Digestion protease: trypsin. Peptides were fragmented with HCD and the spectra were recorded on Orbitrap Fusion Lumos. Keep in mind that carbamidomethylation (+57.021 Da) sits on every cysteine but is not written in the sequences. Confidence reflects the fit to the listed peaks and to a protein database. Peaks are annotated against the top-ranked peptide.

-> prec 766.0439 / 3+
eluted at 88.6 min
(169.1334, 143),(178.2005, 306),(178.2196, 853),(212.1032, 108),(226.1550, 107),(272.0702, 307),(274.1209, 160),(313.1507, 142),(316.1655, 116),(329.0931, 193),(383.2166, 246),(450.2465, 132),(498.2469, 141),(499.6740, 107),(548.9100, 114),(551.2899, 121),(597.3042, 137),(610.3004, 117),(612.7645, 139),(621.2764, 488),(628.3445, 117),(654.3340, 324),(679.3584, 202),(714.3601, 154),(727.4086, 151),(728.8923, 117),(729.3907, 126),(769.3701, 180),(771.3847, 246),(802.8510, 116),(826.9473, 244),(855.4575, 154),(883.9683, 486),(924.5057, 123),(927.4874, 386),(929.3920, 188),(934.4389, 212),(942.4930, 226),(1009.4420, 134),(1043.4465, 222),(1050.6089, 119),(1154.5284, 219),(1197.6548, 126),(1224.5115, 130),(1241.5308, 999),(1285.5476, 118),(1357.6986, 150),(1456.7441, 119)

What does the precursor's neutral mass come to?
2295.110 Da, where the mass equals 3 times (m/z − 1.00728).

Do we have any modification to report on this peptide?
No reportable modification.

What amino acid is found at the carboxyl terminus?
Arginine [R].

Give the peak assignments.
y3 = 383.2166, y4 = 498.2469, y5 = 597.3042, y6 = 654.3340, y7 = 769.3701, y8 = 929.3920, y9 = 1043.4465, y11 = 1241.5308, y11++ = 621.2764, b3 = 316.1655, b6 = 628.3445, b7 = 727.4086, b9 = 942.4930, y11-NH3 = 1224.5115, y11-NH3++ = 612.7645, b9-H2O = 924.5057, int PTN = 313.1507

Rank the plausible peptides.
{"APFALQVNTLPTNCDGVDAHR": "98%"}

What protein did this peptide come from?
Alpha-macroglobulin receptor-binding domain-containing protein (EGK_03341, G7N5X9), residues 274 to 294.